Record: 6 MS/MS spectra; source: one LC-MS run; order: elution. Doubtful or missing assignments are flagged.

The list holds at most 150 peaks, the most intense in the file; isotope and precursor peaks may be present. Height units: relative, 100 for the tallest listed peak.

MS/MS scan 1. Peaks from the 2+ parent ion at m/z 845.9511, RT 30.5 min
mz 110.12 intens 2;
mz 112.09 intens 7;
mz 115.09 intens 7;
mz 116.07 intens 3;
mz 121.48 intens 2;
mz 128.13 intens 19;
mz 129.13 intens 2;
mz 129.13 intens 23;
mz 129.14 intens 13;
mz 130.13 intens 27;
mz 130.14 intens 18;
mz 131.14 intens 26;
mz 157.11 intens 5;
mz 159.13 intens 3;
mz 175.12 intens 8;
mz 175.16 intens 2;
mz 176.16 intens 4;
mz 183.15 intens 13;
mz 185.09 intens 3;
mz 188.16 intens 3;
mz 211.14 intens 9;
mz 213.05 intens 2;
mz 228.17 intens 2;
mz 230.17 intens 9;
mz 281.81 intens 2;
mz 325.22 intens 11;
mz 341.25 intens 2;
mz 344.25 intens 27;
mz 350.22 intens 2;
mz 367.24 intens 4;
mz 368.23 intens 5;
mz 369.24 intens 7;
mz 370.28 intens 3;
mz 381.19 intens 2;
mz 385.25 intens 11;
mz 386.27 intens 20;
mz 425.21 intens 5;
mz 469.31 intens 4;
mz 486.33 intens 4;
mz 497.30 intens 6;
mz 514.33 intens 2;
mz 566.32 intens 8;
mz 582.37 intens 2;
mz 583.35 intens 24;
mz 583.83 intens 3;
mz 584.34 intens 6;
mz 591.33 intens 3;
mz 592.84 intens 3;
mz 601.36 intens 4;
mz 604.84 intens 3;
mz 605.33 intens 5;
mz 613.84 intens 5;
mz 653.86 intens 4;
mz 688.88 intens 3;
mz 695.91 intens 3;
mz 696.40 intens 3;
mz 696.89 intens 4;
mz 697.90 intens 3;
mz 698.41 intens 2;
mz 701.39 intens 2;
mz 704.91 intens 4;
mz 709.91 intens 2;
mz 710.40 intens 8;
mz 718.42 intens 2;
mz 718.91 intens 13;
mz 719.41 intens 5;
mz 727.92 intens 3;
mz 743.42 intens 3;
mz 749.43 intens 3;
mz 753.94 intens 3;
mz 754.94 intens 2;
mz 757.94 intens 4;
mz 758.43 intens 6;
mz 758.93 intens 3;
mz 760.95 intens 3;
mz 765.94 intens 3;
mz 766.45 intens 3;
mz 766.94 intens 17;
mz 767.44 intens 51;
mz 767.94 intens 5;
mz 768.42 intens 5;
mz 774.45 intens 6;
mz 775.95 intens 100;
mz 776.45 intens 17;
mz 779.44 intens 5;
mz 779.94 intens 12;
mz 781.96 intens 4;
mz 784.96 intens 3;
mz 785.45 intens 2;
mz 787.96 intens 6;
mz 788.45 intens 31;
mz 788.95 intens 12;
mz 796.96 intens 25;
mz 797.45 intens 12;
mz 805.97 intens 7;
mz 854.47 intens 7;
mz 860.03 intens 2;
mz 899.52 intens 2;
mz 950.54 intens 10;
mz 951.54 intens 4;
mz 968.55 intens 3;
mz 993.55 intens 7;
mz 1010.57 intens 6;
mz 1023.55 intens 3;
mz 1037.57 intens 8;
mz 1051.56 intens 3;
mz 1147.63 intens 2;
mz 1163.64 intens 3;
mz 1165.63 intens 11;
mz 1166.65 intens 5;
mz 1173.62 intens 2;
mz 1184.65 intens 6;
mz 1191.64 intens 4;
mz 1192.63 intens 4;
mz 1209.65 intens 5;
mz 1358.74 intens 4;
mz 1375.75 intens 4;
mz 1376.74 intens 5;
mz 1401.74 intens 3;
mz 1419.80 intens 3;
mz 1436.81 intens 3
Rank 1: [TMT6plex]-RQSPSPS[Phospho]TRPIR - unlikely, 35% / [TMT6plex]-RQS[Phospho]PSPSTRPIR - unlikely, 20% / [TMT6plex]-RQSPS[Phospho]PSTRPIR - unlikely, 15% / [TMT6plex]-RQSPSPST[Phospho]RPIR - unlikely, 15%
Species: Homo sapiens
Marked peaks (first sequence):
112.09,Imm-R-17
128.13,tag reporter
129.13,tag reporter
129.13,tag reporter
129.14,tag reporter
130.13,tag reporter
130.14,tag reporter
131.14,tag reporter
157.11,y1-18
175.12,y1
230.17,whole tag
367.24,y3-18
368.23,y3-17
385.25,y3
386.27,b1
486.33,a2
497.30,b2-17
514.33,b2
583.35,b3-18
584.34,b3-17
601.36,b3
604.84,b9-98^2+
698.41,b4
709.91,b11-98^2+
767.44,b5-18
768.42,b5-17
796.96,precursor-98^2+

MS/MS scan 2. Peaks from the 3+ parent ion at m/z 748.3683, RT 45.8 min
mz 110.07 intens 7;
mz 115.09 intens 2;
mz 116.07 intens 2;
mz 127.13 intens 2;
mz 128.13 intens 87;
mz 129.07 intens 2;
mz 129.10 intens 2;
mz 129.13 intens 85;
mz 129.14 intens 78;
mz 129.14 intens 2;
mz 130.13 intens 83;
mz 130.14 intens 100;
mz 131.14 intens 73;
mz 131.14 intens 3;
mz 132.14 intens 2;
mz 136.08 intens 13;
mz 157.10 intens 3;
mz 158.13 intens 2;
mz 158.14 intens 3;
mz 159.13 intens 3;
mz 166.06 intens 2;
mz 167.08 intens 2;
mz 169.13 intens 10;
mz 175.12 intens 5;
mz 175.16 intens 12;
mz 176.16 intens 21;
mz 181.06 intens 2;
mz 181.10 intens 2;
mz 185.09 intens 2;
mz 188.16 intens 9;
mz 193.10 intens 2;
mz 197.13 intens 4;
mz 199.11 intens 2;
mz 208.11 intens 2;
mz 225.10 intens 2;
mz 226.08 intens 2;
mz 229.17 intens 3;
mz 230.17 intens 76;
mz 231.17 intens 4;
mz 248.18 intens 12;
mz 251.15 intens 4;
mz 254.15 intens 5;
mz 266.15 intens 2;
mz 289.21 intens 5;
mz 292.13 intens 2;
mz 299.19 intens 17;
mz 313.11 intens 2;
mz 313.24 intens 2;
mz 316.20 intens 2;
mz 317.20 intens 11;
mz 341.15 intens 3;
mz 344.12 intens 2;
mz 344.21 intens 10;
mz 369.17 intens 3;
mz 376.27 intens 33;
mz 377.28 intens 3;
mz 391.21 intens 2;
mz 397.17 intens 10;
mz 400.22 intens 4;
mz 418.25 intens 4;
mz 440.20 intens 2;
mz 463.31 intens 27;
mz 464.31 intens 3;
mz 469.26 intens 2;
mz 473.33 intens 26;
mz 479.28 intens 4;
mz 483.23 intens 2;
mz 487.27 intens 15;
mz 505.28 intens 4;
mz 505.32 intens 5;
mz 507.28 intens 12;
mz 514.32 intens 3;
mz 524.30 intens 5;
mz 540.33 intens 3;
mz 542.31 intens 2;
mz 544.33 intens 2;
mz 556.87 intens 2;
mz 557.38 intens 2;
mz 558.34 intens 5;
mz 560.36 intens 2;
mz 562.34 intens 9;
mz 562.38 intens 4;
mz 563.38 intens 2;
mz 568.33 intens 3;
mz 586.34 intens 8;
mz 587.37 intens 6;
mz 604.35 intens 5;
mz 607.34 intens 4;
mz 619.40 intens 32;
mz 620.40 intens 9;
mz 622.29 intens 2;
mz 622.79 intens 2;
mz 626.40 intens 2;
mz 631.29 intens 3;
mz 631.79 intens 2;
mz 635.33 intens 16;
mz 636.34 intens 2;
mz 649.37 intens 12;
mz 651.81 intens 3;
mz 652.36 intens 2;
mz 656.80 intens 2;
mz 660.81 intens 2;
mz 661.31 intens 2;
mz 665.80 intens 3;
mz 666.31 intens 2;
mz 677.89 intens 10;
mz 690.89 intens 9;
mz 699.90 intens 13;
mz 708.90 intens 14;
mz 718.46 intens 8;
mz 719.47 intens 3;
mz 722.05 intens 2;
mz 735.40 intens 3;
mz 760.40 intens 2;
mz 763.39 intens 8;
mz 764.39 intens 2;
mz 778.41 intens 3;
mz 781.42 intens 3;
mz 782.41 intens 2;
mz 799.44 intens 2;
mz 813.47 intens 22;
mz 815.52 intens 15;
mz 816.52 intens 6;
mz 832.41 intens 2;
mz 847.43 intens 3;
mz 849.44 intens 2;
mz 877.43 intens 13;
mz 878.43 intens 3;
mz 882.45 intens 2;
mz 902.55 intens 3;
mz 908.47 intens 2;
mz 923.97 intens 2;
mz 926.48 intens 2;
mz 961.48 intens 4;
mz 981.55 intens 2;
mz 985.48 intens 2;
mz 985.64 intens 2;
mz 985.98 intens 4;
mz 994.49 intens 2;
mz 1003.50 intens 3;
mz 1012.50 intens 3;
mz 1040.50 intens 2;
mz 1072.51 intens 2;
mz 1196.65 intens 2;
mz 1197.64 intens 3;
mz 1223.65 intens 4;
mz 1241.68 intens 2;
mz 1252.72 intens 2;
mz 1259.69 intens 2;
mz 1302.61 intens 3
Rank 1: [TMT6plex]-S[Phospho]PGRGDC[Carbamidomethyl]STNSPVGVSK[TMT6plex] - likely, 70% / [TMT6plex]-SPGRGDC[Carbamidomethyl]STNS[Phospho]PVGVSK[TMT6plex] - unlikely, 15% / [TMT6plex]-SPGRGDC[Carbamidomethyl]S[Phospho]TNSPVGVSK[TMT6plex] - unlikely, 5%
Species: Homo sapiens
Marked peaks (first sequence):
127.13,tag reporter
128.13,tag reporter
129.13,tag reporter
129.14,tag reporter
129.14,tag reporter
130.13,tag reporter
130.14,tag reporter
131.14,tag reporter
131.14,tag reporter
132.14,tag reporter isotope
230.17,whole tag
231.17,whole tag isotope
254.15,internal-PVG
369.17,a1
376.27,y1
377.28,y1 isotope
391.21,b6-98^2+
397.17,b1
440.20,b6^2+
463.31,y2
464.31,y2 isotope
483.23,internal-PGRGD
562.38,y3
563.38,y3 isotope
619.40,y4
620.40,y4 isotope
622.29,b10-98^2+
622.79,b10-98^2+ isotope
665.80,b11-98^2+
666.31,b11-98^2+ isotope
718.46,y5
719.47,y5 isotope
781.42,b6-98
815.52,y6
816.52,y6 isotope
902.55,y7
923.97,y16^2+

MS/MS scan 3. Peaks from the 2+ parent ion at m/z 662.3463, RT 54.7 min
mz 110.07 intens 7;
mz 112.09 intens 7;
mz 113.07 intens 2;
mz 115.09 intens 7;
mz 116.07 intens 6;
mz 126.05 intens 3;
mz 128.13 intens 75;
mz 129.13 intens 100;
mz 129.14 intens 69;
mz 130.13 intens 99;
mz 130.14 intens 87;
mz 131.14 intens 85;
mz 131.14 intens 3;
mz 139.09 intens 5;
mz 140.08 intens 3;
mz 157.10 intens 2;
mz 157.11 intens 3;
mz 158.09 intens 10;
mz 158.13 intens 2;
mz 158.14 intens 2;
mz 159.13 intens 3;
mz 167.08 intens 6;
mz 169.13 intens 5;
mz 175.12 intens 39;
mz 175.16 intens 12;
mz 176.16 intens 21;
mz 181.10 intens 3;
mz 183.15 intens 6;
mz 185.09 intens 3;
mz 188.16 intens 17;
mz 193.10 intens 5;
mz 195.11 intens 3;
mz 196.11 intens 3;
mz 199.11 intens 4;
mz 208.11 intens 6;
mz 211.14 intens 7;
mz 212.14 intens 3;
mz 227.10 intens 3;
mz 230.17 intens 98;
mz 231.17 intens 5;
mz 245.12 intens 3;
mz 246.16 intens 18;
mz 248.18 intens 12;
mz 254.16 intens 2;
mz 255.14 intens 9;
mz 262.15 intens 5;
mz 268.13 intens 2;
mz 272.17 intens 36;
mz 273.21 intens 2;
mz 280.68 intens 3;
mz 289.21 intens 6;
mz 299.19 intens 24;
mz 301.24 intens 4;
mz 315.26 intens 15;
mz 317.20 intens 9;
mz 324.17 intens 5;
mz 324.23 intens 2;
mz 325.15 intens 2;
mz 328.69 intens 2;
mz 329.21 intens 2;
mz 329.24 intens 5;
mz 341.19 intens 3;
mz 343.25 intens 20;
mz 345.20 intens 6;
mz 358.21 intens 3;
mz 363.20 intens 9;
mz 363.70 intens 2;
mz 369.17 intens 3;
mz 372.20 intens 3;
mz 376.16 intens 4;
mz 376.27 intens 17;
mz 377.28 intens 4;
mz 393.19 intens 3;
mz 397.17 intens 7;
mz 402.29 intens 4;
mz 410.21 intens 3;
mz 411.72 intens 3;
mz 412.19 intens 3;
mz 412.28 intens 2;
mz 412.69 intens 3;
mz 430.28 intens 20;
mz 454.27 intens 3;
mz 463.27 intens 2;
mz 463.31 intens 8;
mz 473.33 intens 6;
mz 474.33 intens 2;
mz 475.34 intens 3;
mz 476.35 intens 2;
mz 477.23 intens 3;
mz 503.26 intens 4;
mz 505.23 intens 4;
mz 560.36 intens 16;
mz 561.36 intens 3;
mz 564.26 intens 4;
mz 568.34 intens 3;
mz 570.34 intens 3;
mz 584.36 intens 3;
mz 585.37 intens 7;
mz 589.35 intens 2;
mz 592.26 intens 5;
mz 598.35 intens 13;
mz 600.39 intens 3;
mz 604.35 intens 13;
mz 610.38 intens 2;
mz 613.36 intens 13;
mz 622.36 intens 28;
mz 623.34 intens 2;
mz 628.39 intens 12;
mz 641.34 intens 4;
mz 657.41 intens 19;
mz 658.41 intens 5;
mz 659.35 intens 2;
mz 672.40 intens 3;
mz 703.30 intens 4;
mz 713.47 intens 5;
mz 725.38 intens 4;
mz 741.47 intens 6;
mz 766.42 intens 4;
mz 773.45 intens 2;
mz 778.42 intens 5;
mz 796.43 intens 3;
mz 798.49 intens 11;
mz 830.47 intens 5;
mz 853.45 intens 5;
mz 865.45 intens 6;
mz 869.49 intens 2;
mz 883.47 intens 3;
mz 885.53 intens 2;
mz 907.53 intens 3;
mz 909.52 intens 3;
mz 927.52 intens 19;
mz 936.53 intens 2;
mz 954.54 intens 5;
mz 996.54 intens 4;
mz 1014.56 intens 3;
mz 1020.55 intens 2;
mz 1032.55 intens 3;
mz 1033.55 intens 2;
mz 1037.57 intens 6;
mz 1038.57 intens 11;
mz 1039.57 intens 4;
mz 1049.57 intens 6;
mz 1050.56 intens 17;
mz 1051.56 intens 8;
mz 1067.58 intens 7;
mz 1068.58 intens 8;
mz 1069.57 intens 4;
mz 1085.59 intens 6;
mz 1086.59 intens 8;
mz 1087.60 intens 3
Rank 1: [TMT6plex]-S[Phospho]PGTSPLLSR - probable, 90%
Molecular formula: C51[13C]4H96N14[15N]O20P | Calculated monoisotopic mass: 1322.6798 Da | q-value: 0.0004 | Species: Homo sapiens
Marked peaks:
112.09,Imm-R-17
128.13,tag reporter
129.13,tag reporter
129.14,tag reporter
130.13,tag reporter
130.14,tag reporter
131.14,tag reporter
131.14,tag reporter
157.11,y1-18
158.09,y1-17
175.12,y1
230.17,whole tag
231.17,whole tag isotope
245.12,y2-17
262.15,y2
358.21,y3-17
369.17,a1
397.17,b1
568.34,y5-17
585.37,y5
613.36,precursor-98^2+
641.34,b5-98
672.40,y6
773.45,y7
830.47,y8
909.52,y9-18
927.52,y9

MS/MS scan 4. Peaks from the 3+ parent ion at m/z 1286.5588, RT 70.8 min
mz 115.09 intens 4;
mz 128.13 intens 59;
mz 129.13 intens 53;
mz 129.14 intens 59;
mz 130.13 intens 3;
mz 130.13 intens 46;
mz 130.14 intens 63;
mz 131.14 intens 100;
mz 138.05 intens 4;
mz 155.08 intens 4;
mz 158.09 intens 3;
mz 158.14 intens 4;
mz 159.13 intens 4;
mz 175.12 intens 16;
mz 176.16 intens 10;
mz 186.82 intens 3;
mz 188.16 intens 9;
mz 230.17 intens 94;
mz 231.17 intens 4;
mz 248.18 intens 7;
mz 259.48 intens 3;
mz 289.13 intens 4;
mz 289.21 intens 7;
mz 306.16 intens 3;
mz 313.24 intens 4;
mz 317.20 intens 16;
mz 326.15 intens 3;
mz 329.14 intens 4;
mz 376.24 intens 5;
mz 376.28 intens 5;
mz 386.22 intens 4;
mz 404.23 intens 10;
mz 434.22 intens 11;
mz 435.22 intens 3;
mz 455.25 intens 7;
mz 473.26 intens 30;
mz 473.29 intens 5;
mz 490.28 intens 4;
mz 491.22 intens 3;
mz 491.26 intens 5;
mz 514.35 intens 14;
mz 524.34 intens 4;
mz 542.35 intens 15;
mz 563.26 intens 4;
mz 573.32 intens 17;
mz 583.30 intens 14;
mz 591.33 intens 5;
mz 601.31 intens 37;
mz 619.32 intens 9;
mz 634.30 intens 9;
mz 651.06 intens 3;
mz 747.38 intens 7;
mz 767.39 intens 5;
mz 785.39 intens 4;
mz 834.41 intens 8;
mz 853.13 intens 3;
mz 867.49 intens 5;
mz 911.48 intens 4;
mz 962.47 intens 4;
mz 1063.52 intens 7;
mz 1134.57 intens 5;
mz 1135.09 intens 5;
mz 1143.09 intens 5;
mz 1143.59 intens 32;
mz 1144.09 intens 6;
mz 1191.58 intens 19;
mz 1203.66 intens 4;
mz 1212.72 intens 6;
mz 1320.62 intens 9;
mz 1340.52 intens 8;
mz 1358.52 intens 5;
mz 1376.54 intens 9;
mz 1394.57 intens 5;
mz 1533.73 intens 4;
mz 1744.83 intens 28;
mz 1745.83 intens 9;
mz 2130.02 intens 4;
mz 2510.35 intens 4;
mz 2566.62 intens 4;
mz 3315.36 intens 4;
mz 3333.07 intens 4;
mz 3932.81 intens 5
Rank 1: [TMT6plex]-SSSQPS[Phospho]SC[Carbamidomethyl]C[Carbamidomethyl]S[Phospho]DPSK[TMT6plex]PGGNVEGATQSLAEQMR - possible, 40% / [TMT6plex]-SSSQPS[Phospho]S[Phospho]C[Carbamidomethyl]C[Carbamidomethyl]SDPSK[TMT6plex]PGGNVEGATQSLAEQMR - possible, 40% / [TMT6plex]-SSSQPSS[Phospho]C[Carbamidomethyl]C[Carbamidomethyl]S[Phospho]DPSK[TMT6plex]PGGNVEGATQSLAEQMR - unlikely, 10% / [TMT6plex]-SSSQPS[Phospho]SC[Carbamidomethyl]C[Carbamidomethyl]SDPS[Phospho]K[TMT6plex]PGGNVEGATQSLAEQMR - unlikely, 5%
Species: Homo sapiens
Marked peaks (first sequence):
128.13,tag reporter
129.13,tag reporter
129.14,tag reporter
130.13,tag reporter
130.13,tag reporter
130.14,tag reporter
131.14,tag reporter
155.08,internal-PG
158.09,y1-17
175.12,y1
230.17,whole tag
231.17,whole tag isotope
289.13,y2-17
289.21,a1
306.16,y2
317.20,b1
326.15,internal-PGGN
329.14,internal-AEQ
376.24,a2
386.22,b2-18
404.23,b2
434.22,y3
435.22,y3 isotope
473.26,b3-18
491.26,b3
524.34,internal-PSK[TMT6plex]-18
542.35,internal-PSK[TMT6plex]
563.26,y4
591.33,a4
601.31,b4-18
619.32,b4
634.30,y5
747.38,y6
785.39,b6-98
834.41,y7
962.47,y8
1063.52,y9
1143.59,y20^2+
1144.09,y20^2+ isotope
1191.58,y11
1320.62,y12
1533.73,y14
1744.83,y17
1745.83,y17 isotope

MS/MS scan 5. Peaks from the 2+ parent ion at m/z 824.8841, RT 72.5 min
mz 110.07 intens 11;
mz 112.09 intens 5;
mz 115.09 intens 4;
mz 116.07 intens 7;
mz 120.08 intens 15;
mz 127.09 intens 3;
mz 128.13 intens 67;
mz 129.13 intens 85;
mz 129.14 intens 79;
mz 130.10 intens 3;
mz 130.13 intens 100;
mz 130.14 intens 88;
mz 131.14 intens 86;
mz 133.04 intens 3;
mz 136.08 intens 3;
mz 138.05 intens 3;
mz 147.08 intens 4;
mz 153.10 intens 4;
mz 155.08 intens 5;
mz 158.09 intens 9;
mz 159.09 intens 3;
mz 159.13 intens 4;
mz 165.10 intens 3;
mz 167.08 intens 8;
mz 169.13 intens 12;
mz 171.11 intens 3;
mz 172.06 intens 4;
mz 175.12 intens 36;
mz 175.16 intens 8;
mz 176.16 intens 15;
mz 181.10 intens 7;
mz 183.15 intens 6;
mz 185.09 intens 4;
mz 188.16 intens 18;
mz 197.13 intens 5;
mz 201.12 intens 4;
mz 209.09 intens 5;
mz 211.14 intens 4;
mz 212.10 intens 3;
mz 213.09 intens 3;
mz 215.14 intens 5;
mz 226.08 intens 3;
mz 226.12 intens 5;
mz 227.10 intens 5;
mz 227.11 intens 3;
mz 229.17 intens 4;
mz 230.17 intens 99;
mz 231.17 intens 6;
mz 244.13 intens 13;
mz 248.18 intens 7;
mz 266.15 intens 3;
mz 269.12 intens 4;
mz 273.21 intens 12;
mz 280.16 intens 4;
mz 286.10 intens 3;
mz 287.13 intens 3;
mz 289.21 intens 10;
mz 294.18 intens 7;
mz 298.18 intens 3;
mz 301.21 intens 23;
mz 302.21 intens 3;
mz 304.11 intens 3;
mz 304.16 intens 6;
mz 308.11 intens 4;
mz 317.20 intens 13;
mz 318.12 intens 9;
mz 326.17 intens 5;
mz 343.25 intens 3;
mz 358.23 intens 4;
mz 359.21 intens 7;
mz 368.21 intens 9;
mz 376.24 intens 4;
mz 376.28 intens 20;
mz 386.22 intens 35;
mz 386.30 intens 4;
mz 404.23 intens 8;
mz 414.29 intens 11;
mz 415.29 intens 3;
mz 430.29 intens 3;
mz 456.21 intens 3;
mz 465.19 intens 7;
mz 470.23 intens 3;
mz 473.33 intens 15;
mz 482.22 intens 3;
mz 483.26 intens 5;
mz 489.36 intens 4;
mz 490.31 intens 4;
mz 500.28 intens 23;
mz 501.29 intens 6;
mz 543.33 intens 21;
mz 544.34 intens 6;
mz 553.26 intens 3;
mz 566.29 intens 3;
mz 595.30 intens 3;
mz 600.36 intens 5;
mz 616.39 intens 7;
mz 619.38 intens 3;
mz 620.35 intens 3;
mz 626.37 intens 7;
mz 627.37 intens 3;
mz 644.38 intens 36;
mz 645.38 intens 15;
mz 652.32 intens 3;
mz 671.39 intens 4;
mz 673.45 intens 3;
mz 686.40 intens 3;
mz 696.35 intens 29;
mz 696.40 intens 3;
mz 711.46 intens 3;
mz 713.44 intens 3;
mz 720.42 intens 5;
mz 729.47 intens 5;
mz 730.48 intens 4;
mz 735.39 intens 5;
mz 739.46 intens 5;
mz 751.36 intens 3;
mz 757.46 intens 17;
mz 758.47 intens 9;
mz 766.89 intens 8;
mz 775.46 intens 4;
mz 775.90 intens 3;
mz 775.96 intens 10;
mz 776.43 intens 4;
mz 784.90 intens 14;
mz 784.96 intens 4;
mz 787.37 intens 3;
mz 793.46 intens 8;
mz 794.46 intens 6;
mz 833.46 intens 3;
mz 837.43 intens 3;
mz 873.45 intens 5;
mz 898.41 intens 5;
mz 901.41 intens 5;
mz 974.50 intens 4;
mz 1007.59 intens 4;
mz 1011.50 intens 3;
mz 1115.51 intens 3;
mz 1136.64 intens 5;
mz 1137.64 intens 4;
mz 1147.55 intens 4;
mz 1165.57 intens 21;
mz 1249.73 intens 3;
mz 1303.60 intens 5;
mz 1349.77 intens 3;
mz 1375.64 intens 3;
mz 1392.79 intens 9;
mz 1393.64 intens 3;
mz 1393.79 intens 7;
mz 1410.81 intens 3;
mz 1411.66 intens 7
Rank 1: [TMT6plex]-SS[Phospho]PGLSDTIFC[Carbamidomethyl]R - probable, 85% / [TMT6plex]-SSPGLS[Phospho]DTIFC[Carbamidomethyl]R - unlikely, 5%
Molecular formula: C64[13C]4H111N17[15N]O25PS | Calculated monoisotopic mass: 1647.7531 Da | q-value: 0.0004 | Species: Homo sapiens
Marked peaks (first sequence):
112.09,Imm-R-17
120.08,Imm-F
128.13,tag reporter
129.13,tag reporter
129.14,tag reporter
130.13,tag reporter
130.14,tag reporter
131.14,tag reporter
133.04,Imm-C(cam)
158.09,y1-17
175.12,y1
230.17,whole tag
231.17,whole tag isotope
286.10,internal-SDT-18
289.21,a1
304.11,internal-SDT
317.20,b1
318.12,y2-17
386.22,b2-98
456.21,a2
465.19,y3-17
470.23,internal-PGLSD
482.22,y3
553.26,a3
595.30,y4
696.35,y5
751.36,b5
775.90,precursor-98^2+
898.41,y7
1011.50,y8
1147.55,y10-18
1165.57,y10

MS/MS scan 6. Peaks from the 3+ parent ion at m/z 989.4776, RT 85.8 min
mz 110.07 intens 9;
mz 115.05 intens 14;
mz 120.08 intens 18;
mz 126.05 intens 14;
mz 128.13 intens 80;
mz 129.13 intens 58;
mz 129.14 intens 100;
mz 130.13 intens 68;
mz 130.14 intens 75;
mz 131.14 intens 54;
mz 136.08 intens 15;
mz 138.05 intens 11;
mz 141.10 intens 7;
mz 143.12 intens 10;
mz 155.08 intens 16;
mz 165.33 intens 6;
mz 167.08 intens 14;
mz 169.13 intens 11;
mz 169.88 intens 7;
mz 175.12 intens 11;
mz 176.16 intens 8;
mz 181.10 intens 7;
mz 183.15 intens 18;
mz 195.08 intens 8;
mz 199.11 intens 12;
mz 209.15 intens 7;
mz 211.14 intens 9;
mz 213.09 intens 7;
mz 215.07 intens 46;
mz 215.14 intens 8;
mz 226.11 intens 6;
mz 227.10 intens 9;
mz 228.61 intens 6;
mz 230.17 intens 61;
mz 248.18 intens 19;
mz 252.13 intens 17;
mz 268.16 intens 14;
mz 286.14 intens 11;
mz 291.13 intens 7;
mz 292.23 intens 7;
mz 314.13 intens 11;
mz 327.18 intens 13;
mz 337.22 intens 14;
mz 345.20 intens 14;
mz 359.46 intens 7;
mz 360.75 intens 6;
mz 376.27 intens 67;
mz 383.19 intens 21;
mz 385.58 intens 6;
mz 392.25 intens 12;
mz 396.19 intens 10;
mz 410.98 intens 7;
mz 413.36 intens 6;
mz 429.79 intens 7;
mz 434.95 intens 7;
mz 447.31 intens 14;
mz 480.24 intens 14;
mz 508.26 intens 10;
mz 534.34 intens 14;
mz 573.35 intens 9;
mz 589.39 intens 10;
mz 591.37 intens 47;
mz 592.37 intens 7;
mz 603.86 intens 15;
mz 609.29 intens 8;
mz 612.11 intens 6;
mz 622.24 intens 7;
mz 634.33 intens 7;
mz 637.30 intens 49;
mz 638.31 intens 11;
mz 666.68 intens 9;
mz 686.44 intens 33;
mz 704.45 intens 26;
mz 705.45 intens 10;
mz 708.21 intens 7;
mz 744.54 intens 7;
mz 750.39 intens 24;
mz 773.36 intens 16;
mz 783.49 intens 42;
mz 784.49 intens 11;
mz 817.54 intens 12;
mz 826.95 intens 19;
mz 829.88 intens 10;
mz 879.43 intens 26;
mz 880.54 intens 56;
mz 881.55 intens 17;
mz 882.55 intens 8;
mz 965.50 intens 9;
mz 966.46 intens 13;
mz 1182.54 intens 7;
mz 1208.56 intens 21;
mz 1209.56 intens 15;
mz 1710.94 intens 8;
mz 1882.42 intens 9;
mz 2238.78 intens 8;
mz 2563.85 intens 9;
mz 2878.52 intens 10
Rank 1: [TMT6plex]-DYEIESQNPLAS[Phospho]PT[Phospho]NTLLGSAK[TMT6plex] - possible, 55% / [TMT6plex]-DYEIESQNPLAS[Phospho]PTNT[Phospho]LLGSAK[TMT6plex] - unlikely, 35% / [TMT6plex]-DYEIESQNPLASPT[Phospho]NT[Phospho]LLGSAK[TMT6plex] - unlikely, 5%
Species: Homo sapiens
Marked peaks (first sequence):
128.13,tag reporter
129.13,tag reporter
129.14,tag reporter
130.13,tag reporter
130.14,tag reporter
131.14,tag reporter
136.08,Imm-Y
230.17,whole tag
345.20,b1
376.27,y1
447.31,y2
508.26,b2
534.34,y3
573.35,y4-18
591.37,y4
592.37,y4 isotope
637.30,b3
638.31,b3 isotope
686.44,y5-18
704.45,y5
705.45,y5 isotope
750.39,b4
817.54,y6
879.43,b5
966.46,b6
1208.56,b8
1209.56,b8 isotope

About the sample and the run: Organism of origin: Homo sapiens. Recorded for this sample: strain: KKU-100; material: biliary tract cancer cells; extract: IMAC phosphopeptide enrichment. Peptides were generated by digestion with trypsin. Spectra were acquired on Q Exactive.